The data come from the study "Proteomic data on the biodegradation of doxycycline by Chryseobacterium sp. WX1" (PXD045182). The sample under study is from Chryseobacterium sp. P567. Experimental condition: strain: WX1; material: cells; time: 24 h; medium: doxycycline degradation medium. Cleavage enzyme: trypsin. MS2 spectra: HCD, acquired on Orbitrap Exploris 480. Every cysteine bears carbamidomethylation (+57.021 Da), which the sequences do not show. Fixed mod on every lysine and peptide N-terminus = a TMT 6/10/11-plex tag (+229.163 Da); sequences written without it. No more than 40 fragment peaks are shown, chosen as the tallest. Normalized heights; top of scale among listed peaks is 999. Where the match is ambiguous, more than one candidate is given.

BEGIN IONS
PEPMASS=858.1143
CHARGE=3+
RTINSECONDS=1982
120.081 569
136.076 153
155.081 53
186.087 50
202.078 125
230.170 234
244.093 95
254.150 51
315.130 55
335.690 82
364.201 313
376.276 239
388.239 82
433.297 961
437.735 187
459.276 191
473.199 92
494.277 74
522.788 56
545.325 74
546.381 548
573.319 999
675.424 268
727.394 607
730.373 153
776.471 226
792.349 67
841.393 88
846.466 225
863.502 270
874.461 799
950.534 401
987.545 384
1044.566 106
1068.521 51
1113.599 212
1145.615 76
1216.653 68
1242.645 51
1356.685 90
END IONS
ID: SAANPGFIGTANEYSSTEIGK, probability 0.99
Precursor mass error: -0.5 ppm | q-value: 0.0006 | Protein match: Tetratricopeptide repeat protein (EU348_18265, A0A411DRL9) | Location: 95-115 | Neutral mass: 2571.321 Da | Residues whose order the peaks leave open: S1-A2, P5-G6
Ions assigned: 376.276: y1, 433.297: y2, 546.381: y3, 675.424: y4, 776.471: y5, 863.502: y6, 950.534: y7, 1113.599: y8, 1242.645: y9, 1356.685: y10, 388.239: b2, 459.276: b3, 573.319: b4, 727.394: b6, 874.461: b7, 987.545: b8, 1044.566: b9, 1145.615: b10, 1216.653: b11, 545.325: a4, 846.466: a7, 155.081: internal PG, 186.087: internal AN, 244.093: internal NE, 315.130: internal ANE, 120.081: immonium F, 136.076: immonium Y, 230.170: cleaved tag